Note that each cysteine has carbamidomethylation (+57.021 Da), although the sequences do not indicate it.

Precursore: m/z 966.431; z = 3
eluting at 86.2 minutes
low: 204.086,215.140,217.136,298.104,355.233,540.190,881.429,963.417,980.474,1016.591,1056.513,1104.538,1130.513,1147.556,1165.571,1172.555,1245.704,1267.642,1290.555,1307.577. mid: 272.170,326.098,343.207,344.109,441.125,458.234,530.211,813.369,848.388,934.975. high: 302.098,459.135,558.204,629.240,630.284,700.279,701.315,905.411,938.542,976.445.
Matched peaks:
272.17: y2
343.21: y3
458.23: y4
630.28: y6
701.32: y7
848.39: y8
905.41: y9
976.45: y10
1104.54: y11
302.10: DDA internal
355.23: VAAL internal
Ranking:
1. CDDEVAALVVDNGSGMCKAGFAGDDAPR: probable, 90%
Formula: C117H185N35O45S3 | Calculated monoisotopic mass: 2896.2426 Da | Backbone bonds with an ion: 9 of 27 | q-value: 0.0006 | Protein: Actin (DPMN_146333, A0A9D4F5N1) | Taxon: Dreissena polymorpha | Order not shown by the fragments: C1-C17, G23-D24, P27-R28

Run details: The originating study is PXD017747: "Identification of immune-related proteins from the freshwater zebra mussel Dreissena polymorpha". The sample was prepared from Dreissena polymorpha. Peptides were produced with trypsin as the protease. Measured on Q Exactive HF.